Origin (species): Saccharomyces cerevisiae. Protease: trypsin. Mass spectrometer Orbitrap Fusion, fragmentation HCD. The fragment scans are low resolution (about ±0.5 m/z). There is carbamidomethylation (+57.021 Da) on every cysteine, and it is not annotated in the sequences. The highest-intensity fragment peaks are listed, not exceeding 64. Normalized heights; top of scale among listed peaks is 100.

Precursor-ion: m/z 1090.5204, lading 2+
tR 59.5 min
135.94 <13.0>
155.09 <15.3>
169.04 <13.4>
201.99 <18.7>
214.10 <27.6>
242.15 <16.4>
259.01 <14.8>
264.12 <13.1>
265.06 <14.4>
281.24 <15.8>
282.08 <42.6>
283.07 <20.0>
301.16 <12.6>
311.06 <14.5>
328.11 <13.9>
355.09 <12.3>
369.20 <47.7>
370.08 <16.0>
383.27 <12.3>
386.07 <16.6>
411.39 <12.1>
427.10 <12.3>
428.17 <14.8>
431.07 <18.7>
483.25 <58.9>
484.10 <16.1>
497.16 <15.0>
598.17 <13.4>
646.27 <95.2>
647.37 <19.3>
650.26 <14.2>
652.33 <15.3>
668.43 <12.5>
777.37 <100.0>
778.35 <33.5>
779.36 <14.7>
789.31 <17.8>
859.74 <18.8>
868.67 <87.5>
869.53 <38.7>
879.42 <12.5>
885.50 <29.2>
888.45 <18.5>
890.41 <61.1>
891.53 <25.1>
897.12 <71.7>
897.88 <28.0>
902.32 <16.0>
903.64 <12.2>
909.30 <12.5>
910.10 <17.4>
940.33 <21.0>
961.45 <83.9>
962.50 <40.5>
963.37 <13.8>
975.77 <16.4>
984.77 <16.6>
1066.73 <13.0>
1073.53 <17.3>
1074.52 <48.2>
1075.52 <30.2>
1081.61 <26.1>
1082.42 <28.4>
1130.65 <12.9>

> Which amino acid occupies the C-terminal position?
R, arginine.

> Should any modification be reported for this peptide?
Yes, the peptide carries a heavy SILAC label on R21.

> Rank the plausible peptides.
VNSSGPGSSFGELALMYNSPR(+10) - confident

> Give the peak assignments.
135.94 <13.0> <Y immonium>
155.09 <15.3> <none>
169.04 <13.4> <none>
201.99 <18.7> <none>
214.10 <27.6> <b2>
242.15 <16.4> <none>
259.01 <14.8> <none>
264.12 <13.1> <y2-H2O>
265.06 <14.4> <none>
281.24 <15.8> <none>
282.08 <42.6> <y2>
283.07 <20.0> <none>
301.16 <12.6> <b3>
311.06 <14.5> <none>
328.11 <13.9> <none>
355.09 <12.3> <none>
369.20 <47.7> <y3>
370.08 <16.0> <none>
383.27 <12.3> <none>
386.07 <16.6> <none>
411.39 <12.1> <none>
427.10 <12.3> <b5-H2O>
428.17 <14.8> <b5-NH3>
431.07 <18.7> <none>
483.25 <58.9> <y4>
484.10 <16.1> <y4 M+1>
497.16 <15.0> <none>
598.17 <13.4> <none>
646.27 <95.2> <y5>
647.37 <19.3> <y5 M+1>
650.26 <14.2> <none>
652.33 <15.3> <none>
668.43 <12.5> <none>
777.37 <100.0> <y6>
778.35 <33.5> <y6 M+1>
779.36 <14.7> <none>
789.31 <17.8> <none>
859.74 <18.8> <none>
868.67 <87.5> <y16^2+>
869.53 <38.7> <none>
879.42 <12.5> <none>
885.50 <29.2> <none>
888.45 <18.5> <none>
890.41 <61.1> <y7>
891.53 <25.1> <y7 M+1>
897.12 <71.7> <y17^2+>
897.88 <28.0> <none>
902.32 <16.0> <b10-H2O>
903.64 <12.2> <none>
909.30 <12.5> <none>
910.10 <17.4> <none>
940.33 <21.0> <none>
961.45 <83.9> <y8>
962.50 <40.5> <y8 M+1>
963.37 <13.8> <none>
975.77 <16.4> <none>
984.77 <16.6> <none>
1066.73 <13.0> <none>
1073.53 <17.3> <none>
1074.52 <48.2> <y9>
1075.52 <30.2> <y9 M+1>
1081.61 <26.1> <precursor-H2O^2+>
1082.42 <28.4> <none>
1130.65 <12.9> <none>

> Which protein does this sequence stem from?
cAMP-dependent protein kinase regulatory subunit (BCY1, P07278), residues 238 to 258.

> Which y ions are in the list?
y2, y3, y4, y5, y6, y7, y8, y9, y16 and y17.